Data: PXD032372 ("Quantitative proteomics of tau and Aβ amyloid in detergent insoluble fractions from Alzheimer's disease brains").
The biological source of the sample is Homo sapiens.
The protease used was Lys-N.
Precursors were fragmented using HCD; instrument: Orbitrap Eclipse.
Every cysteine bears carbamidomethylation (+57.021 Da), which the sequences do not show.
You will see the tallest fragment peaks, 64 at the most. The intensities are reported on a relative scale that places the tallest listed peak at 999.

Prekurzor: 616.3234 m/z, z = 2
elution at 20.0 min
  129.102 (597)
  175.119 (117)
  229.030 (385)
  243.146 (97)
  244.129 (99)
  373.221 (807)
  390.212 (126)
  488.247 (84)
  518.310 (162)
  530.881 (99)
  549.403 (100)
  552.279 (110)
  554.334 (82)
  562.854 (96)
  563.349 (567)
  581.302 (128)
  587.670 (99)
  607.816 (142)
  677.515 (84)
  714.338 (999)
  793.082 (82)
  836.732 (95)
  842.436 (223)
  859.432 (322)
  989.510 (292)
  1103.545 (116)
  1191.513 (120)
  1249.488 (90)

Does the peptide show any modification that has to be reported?
No, nothing to report.

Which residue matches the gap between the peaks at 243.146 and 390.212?
The residue matching the gap of 147.066 is phenylalanine (F), residue mass 147.068.

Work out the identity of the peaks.
y1 at 175.119, b2 at 243.146, y3 at 373.221, b3 at 390.212, y4 at 488.247, b4 at 518.310, y9++ at 552.279, parent-NH3++ at 607.816, y6 at 714.338, y7 at 842.436, b7 at 859.432, y8 at 989.510, y9 at 1103.545

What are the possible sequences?
KNFKPEDPTR - almost certain, 99%

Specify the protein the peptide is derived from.
Dynamin-3 (DNM3, Q9UQ16), residues 315 to 324.

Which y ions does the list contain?
y1, y3, y4, y6, y7, y8 and y9.

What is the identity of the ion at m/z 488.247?
The ion y4 accounts for m/z 488.247: the last 4 residues (DPTR), charge 1+.

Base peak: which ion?
Identity of m/z 714.338: y6 - the last 6 residues (PEDPTR), charge 1+.